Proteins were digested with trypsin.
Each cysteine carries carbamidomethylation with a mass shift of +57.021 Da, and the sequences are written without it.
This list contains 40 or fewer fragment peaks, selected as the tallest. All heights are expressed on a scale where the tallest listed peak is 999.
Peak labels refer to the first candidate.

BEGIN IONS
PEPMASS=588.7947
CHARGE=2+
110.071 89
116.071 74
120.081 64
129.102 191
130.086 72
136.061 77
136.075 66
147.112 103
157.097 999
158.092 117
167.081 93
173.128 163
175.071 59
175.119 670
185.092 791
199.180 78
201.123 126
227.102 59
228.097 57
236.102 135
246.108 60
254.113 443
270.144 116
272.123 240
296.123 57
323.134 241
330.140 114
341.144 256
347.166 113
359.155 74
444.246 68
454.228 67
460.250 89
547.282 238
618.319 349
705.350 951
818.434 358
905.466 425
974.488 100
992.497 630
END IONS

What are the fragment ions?
a2 at 157.097, y1-NH3 at 158.092, b2-H2O at 167.081, int. SL-CO at 173.128, int. SS at 175.071, y1 at 175.119, b2 at 185.092, int. SL at 201.123, int. SAS-H2O at 228.097, int. SAS at 246.108, b3-H2O at 254.113, b3 at 272.123, y3-NH3 at 330.140, b4-H2O at 341.144, y3 at 347.166, b4 at 359.155, b5-H2O at 454.228, y4 at 460.250, y5 at 547.282, y6 at 618.319, y7 at 705.350, y8 at 818.434, y9 at 905.466, y10-H2O at 974.488, y10 at 992.497

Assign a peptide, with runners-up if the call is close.
SPSSLSASLGDR
Confidence in the match: 0.99

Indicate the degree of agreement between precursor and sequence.
Referenced to the computed m/z of 588.7964, the error is -2.9 ppm.

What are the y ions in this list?
y1, y3, y4, y5, y6, y7, y8, y9 and y10.

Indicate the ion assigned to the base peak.
The signal at m/z 157.097 is annotated a2: the first 2 residues (SP), charge 1+, minus CO.

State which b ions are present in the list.
b2, b3 and b4.